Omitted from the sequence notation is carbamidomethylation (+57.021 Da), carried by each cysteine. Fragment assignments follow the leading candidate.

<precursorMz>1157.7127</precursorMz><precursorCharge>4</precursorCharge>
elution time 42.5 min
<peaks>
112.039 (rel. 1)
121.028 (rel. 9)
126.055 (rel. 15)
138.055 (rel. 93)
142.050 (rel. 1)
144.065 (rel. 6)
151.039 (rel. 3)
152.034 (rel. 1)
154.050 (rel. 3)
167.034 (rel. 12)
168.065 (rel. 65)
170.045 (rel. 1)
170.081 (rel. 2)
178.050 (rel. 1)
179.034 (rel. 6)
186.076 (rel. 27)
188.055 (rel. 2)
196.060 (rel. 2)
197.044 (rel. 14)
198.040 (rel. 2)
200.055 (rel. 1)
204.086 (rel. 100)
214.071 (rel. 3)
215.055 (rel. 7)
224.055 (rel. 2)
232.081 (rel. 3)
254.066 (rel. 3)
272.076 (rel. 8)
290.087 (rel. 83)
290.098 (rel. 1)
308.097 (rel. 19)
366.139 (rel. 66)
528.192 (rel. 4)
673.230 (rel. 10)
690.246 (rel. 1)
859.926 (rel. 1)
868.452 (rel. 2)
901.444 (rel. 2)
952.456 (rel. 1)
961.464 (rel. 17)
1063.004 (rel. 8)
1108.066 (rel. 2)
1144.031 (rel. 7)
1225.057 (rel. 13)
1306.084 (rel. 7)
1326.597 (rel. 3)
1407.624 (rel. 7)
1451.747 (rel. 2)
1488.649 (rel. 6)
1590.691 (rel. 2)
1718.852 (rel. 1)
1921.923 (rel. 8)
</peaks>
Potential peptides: no reliable match
Precursor neutral mass: 4626.822 Da

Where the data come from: Source species: Mus musculus. Recorded for this sample: material: blood plasma. The digesting enzyme was trypsin. The data were collected using HCD fragmentation.